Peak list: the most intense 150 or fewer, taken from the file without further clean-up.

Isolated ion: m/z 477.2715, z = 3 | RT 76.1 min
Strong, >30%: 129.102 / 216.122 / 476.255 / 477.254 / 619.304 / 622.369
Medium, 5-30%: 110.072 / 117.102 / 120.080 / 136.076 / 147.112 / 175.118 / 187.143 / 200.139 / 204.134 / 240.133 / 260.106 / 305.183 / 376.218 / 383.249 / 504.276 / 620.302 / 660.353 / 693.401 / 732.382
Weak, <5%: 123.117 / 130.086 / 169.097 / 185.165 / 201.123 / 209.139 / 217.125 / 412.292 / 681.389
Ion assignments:
y1 +K 147.112
y2 +G 204.134
y3 +T 305.183
y4 +A 376.218
y5 +Q 504.276
y6 +D 619.304
y7 +L 732.382
b2 +AK 200.139
b4 +VL 412.292
y1-H2O 129.102
y1-NH3 130.086
b7-NH3 681.389
y6 iso1 620.302
Assignment: AKVLANTLDQATGK
Estimated probability: 99%
Modified residues: none | Formula: C61H108N18O21 | Explained intensity: 38% | Species: Pseudomonas putida | Order not fixed by the main ion series: A1-K2, V3-L4, A5-T7

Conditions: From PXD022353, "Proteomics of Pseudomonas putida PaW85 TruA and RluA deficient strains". Organism of origin: Pseudomonas putida KT2440. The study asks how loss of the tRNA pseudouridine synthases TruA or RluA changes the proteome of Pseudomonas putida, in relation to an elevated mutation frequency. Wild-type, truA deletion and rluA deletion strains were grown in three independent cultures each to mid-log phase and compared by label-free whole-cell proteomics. Recorded for this sample: strain: PaW85 (KT2440 isogenic); material: whole cells; genotype: rluA deletion; medium: M9 glucose + casamino acids; time: mid-log phase. The peptides result from digestion with trypsin. MS instrument: LTQ Orbitrap XL.